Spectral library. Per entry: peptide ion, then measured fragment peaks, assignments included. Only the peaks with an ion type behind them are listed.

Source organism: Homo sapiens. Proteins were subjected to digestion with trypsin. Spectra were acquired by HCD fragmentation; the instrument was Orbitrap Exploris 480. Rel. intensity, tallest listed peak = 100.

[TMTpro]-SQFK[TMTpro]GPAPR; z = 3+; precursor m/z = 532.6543
112.087 = 28 = imm(R-NH3);
120.081 = 33 = imm(F);
158.093 = 30 = y1-NH3;
175.119 = 100 = y1;
255.145 = 55 = y2-NH3;
272.172 = 27 = y2;
305.215 = 97 = cleaved tag;
392.246 = 18 = b1;
440.261 = 21 = y4;
497.283 = 36 = y5;
520.305 = 28 = b2;
550.341 = 12 = b4++;
578.852 = 31 = b5++;
667.374 = 9 = b3
Conf.: firm, 99%

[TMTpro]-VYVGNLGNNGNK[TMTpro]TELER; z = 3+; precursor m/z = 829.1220
112.087 = 11 = imm(R-NH3);
136.076 = 37 = imm(Y);
157.109 = 9 = y1-H2O;
158.093 = 13 = y1-NH3;
175.119 = 100 = y1;
286.151 = 6 = y2-H2O;
305.215 = 40 = cleaved tag;
376.289 = 13 = a1;
404.283 = 32 = b1;
417.246 = 8 = y3;
539.351 = 4 = a2;
567.346 = 29 = b2;
638.420 = 6 = a3;
647.334 = 6 = y5;
666.416 = 9 = b3;
723.436 = 7 = b4;
768.410 = 4 = y11++;
837.477 = 15 = b5;
950.563 = 4 = b6;
1041.547 = 8 = y16++;
1250.700 = 7 = y8;
1364.749 = 5 = y9;
1518.782 = 4 = y11-NH3;
1535.807 = 16 = y11;
1819.961 = 10 = y14
Conf.: firm, 99%

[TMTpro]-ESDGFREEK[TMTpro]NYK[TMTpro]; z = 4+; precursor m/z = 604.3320
112.087 = 13 = imm(R-NH3);
120.081 = 59 = imm(F);
136.076 = 26 = imm(Y);
305.215 = 100 = cleaved tag;
406.262 = 18 = a1;
434.257 = 35 = b1;
451.320 = 65 = y1;
572.349 = 32 = y4-NH3++;
593.673 = 21 = y9+++;
614.382 = 16 = y2;
636.316 = 85 = b3;
693.338 = 26 = b4;
728.427 = 12 = y3
Conf.: firm, 99%

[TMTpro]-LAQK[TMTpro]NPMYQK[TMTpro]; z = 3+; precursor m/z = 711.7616
136.076 = 18 = imm(Y);
201.106 = 14 = internal-PM-CO;
229.101 = 14 = internal-PM;
305.215 = 100 = cleaved tag;
390.304 = 41 = a1;
392.164 = 5 = internal-PMY;
418.298 = 82 = b1;
451.320 = 84 = y1;
461.341 = 7 = a2;
489.336 = 46 = b2;
520.222 = 7 = internal-PMYQ;
525.352 = 16 = b4++;
547.352 = 9 = internal-K[TMTpro]N;
561.368 = 11 = y2-H2O;
562.350 = 15 = y2-NH3;
579.378 = 44 = y2;
582.373 = 48 = b5++;
589.400 = 10 = a3;
617.394 = 37 = b3;
630.900 = 13 = b6++;
675.411 = 6 = internal-QK[TMTpro]N;
696.419 = 14 = b7++;
742.442 = 57 = y3;
746.448 = 14 = internal-AQK[TMTpro]N;
777.953 = 5 = b8++;
858.491 = 7 = y9++;
873.482 = 16 = y4;
953.506 = 5 = y5-NH3;
970.535 = 90 = y5;
1049.698 = 9 = b4;
1067.550 = 5 = y6-NH3;
1084.578 = 23 = y6;
1163.740 = 18 = b5
Conf.: firm, 99%